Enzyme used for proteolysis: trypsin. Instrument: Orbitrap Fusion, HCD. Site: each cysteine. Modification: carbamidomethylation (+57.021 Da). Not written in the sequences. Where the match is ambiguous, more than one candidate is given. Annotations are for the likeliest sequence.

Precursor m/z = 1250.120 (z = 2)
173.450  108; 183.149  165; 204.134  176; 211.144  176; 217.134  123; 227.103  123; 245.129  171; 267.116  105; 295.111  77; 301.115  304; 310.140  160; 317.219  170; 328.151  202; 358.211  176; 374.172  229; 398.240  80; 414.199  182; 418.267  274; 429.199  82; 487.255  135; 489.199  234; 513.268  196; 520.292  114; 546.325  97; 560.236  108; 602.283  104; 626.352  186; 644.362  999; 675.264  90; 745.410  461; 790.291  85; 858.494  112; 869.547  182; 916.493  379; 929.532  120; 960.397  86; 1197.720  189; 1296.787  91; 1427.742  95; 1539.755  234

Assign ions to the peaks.
204.134 -> y2 +GK, 317.219 -> y3 +L, 418.267 -> y4 +T, 644.362 -> y6 +PE, 745.410 -> y7 +T, 858.494 -> y8 +I, 929.532 -> y9 +A, 1427.742 -> y13, 211.144 -> b2 +LP, 358.211 -> b3 +F, 487.255 -> b4 +E, 602.283 -> b5 +D, 626.352 -> y6-18, 183.149 -> a2, 217.134 -> PF-28 internal, 227.103 -> PE internal, 245.129 -> PF internal, 301.115 -> DAN internal, 310.140 -> TPE-18 internal, 328.151 -> TPE internal, 374.172 -> PFE internal, 429.199 -> TPET internal, 489.199 -> PFED internal, 560.236 -> PFEDA internal

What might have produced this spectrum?
1. LPFEDANDGISYTFAITPETLGK (0.99)

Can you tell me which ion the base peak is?
m/z 644.362 is assigned as y6, that is, the last 6 residues (PETLGK), charge 1+.

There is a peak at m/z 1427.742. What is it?
m/z 1427.742 represents y13, namely the last 13 residues (SYTFAITPETLGK), charge 1+.

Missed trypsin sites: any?
No missed sites.

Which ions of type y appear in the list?
y2, y3, y4, y6, y7, y8, y9 and y13.